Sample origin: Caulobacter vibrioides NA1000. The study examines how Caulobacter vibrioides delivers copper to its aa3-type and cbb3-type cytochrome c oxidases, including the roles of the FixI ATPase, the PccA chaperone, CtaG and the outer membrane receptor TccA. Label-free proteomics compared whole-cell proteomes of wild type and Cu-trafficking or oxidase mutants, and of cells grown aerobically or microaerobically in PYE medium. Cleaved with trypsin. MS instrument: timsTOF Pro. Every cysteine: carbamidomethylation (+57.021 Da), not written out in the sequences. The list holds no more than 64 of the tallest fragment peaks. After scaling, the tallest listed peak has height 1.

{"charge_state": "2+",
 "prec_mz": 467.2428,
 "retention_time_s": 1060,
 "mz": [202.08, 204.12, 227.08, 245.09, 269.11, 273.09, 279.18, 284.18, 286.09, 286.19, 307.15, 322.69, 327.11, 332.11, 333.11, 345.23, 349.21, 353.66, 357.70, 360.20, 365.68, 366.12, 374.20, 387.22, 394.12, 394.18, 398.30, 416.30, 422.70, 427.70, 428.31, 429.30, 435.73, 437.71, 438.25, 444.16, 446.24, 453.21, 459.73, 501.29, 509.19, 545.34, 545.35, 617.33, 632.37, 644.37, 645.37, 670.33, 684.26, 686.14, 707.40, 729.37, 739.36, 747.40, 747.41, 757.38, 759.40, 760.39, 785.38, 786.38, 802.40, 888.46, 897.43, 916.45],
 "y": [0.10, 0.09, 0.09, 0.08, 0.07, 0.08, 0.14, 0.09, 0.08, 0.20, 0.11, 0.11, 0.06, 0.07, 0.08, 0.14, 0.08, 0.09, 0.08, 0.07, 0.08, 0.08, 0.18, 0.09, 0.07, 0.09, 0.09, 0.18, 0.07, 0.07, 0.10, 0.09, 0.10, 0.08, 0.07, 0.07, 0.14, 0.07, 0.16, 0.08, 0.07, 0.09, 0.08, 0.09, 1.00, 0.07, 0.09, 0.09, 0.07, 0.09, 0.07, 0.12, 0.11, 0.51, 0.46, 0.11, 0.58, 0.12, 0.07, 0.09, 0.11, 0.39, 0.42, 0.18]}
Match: WDSEIKR [probable, 95%]
Molecular formula: C41H64N12O13
Explained intensity: 25%
Bonds covered: 4 of 6
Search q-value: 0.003
Observed mass: 932.471 Da
Peptide ends: one end was not made by the enzyme
Order not fixed by the main ion series: I5-R7
Ions assigned:
ion	m/z
y(2)-NH3	286.19
y(6)-NH3^2	365.68
y(6)^2	374.20
y(3)	416.30
y(4)	545.34
y(5)	632.37
y(6)	747.40